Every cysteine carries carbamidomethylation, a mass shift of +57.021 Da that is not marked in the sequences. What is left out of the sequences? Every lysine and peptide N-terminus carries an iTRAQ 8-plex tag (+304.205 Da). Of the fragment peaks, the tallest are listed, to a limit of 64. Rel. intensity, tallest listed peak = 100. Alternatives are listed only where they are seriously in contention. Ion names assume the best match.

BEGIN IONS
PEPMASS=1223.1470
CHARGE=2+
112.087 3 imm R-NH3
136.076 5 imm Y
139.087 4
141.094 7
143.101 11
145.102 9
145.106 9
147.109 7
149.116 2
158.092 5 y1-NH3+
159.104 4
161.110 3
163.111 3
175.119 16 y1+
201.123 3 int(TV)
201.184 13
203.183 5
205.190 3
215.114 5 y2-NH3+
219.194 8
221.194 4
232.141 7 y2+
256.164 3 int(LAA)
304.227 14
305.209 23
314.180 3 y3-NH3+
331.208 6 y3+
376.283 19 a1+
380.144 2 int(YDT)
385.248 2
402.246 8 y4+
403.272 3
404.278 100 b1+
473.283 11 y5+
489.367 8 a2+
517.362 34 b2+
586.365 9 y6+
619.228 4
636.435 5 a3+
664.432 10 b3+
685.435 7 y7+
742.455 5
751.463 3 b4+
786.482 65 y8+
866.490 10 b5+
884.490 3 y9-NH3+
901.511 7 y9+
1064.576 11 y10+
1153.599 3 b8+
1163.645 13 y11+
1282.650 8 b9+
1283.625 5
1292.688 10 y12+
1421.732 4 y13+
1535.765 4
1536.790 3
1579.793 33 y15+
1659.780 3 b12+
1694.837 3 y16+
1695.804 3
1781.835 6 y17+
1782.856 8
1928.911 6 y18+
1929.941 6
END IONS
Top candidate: VLFSDGTEEVYDTVLAAVGR (prob. 0.99)
Elemental formula: C102[13C]7H173N26[15N]O36
Calculated monoisotopic mass: 2444.2742 Da
Mass error: +2.2 ppm
Matched intensity: 72%
Bonds covered: 18 of 19
Protein: thioredoxin-disulfide reductase (NADPH) (PHATRDRAFT_51055, B7G326)
Residues: 407-426
Order taken from the database: G6-T7

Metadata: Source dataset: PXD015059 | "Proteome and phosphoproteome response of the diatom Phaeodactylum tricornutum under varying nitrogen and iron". Taxon: Phaeodactylum tricornutum. The sample: material: cells. Proteolysis: trypsin. Which instrument? LTQ Orbitrap Velos.